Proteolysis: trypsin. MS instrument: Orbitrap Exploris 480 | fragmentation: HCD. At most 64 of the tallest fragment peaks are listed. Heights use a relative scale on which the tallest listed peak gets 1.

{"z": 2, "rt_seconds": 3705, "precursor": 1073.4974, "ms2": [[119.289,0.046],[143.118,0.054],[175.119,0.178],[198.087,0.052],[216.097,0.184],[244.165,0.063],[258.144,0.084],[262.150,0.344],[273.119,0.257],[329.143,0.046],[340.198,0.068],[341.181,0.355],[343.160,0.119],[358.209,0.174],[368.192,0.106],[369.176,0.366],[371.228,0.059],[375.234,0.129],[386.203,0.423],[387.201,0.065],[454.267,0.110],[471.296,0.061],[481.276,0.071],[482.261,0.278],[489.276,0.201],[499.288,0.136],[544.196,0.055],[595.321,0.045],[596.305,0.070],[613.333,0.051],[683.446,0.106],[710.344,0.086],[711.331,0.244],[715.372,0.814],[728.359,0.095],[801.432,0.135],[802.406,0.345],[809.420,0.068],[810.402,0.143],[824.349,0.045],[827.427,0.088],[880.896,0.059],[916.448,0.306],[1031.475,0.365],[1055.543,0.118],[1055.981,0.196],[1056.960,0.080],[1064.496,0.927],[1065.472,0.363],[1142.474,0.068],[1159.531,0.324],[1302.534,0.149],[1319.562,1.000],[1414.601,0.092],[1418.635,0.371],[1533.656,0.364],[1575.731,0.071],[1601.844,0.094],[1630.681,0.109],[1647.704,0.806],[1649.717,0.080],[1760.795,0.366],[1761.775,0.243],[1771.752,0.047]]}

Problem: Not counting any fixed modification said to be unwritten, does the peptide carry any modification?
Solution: Reportable modification: yes; carbamidomethylation on C9.

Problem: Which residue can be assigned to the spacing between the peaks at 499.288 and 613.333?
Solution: Measured gap 114.045 versus residue mass 114.043: a match to asparagine (N).

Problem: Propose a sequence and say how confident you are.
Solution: QSGIINDVC(cam)QDNSPENLSR, probability 99%

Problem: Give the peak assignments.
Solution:
  175.119 y1+
  198.087 b2-H2O+
  216.097 b2+
  258.144 SGI internal
  262.150 y2+
  273.119 b3+
  329.143 NDV internal
  343.160 IND internal
  358.209 y3-NH3+
  368.192 b4-H2O+
  369.176 b4-NH3+
  371.228 SGII internal
  375.234 y3+
  386.203 b4+
  481.276 b5-H2O+
  482.261 b5-NH3+
  489.276 y4+
  499.288 b5+
  595.321 b6-H2O+
  596.305 b6-NH3+
  613.333 b6+
  710.344 b7-H2O+
  711.331 b7-NH3+
  715.372 y6+
  728.359 b7+
  802.406 y7+
  809.420 b8-H2O+
  810.402 b8-NH3+
  824.349 y14++
  827.427 b8+
  880.896 y15++
  916.448 y8+
  1031.475 y9+
  1064.496 prec-H2O++
  1159.531 y10+
  1302.534 y11-NH3+
  1319.562 y11+
  1418.635 y12+
  1533.656 y13+
  1630.681 y14-NH3+
  1647.704 y14+
  1760.795 y15+
  1771.752 b16+

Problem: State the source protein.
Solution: DNA 3'-5' helicase (pcrA, A0A6N2RXD2, Bacteroides intestinalis), residues 495 to 513; number of other genes with the same peptide: 6.